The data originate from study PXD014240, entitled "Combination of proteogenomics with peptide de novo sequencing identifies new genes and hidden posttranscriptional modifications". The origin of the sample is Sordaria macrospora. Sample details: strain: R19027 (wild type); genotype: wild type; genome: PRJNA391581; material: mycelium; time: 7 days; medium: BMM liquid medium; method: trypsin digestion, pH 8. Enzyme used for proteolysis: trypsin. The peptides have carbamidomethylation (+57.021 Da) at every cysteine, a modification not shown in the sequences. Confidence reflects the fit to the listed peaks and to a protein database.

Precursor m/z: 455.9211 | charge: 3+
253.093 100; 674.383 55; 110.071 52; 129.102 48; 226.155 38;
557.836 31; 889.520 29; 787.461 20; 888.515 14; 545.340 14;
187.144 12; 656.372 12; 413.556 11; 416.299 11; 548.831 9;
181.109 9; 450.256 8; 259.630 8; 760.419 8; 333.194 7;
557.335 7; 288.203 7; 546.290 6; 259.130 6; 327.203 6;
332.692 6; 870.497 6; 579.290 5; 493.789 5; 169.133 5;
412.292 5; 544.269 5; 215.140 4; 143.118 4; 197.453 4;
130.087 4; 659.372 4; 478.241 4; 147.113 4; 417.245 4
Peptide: HDPKTIEELRK
Confidence: almost certain
Mods: none
Formula: C59H100N18O19
Share of listed intensity explained: 70%
Backbone bonds with an ion: 7 of 10
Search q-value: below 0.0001
Stretches of unproven order: H1-D2, P3-K4, L9-R10
Peak identities:
- imm(H), 110.071
- y1-H2O+, 129.102
- y1-NH3+, 130.087
- y1+, 147.113
- int TI-CO, 187.144
- int TI, 215.140
- int PK, 226.155
- b2+, 253.093
- int PKT, 327.203
- y3+, 416.299
- b4+, 478.241
- y4+, 545.340
- y9++, 557.335
- b5+, 579.290
- y5-H2O+, 656.372
- y5+, 674.383
- y6+, 787.461
- y7-H2O+, 870.497
- y7+, 888.515